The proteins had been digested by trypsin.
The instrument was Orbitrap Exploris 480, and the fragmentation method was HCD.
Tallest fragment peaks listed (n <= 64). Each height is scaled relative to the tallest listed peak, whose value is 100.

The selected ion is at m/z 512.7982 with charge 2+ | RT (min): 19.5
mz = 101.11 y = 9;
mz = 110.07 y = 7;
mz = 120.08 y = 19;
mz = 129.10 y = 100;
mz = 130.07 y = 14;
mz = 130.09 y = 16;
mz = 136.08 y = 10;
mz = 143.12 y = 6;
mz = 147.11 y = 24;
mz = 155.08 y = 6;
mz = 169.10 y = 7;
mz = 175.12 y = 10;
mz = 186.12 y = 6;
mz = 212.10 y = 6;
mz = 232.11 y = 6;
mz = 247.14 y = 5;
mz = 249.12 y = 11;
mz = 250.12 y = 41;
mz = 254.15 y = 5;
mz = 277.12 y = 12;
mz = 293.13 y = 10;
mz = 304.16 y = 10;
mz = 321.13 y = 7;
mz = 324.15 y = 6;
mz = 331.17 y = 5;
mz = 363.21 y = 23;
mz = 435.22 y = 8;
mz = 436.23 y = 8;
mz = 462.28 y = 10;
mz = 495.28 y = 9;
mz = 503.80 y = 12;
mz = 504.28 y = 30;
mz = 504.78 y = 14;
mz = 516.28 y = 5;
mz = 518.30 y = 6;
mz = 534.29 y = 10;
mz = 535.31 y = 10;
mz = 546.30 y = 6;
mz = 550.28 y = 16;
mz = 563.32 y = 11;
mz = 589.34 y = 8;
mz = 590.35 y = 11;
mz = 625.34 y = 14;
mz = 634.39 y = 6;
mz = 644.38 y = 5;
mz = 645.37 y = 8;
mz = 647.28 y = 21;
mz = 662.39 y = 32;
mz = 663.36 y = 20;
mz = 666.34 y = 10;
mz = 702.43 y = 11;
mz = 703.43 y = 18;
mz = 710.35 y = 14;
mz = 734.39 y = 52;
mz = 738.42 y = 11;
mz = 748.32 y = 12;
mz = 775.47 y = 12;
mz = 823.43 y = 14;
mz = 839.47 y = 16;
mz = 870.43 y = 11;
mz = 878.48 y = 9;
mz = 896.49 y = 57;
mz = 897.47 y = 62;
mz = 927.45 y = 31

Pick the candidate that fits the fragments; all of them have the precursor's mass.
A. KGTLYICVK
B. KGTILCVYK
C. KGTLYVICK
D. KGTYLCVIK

C; KGTLYVICK. How many b and y ions match? 9 for A, 7 for B, 13 for C and 8 for D.

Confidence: 0.99
Ions assigned: [(101.11, "a1"), (129.10, "y1-H2O"), (130.09, "y1-NH3"), (136.08, "immonium Y"), (147.11, "y1"), (169.10, "b2-NH3"), (186.12, "b2"), (232.11, "y2-H2O"), (250.12, "y2"), (363.21, "y3"), (435.22, "internal GTLY"), (462.28, "y4"), (503.80, "p-H2O 2+"), (504.28, "p-NH3 2+"), (546.30, "b5-NH3"), (563.32, "b5"), (625.34, "y5"), (634.39, "a6"), (644.38, "b6-H2O"), (645.37, "b6-NH3"), (662.39, "b6"), (738.42, "y6"), (775.47, "b7"), (839.47, "y7"), (878.48, "b8"), (896.49, "y8")]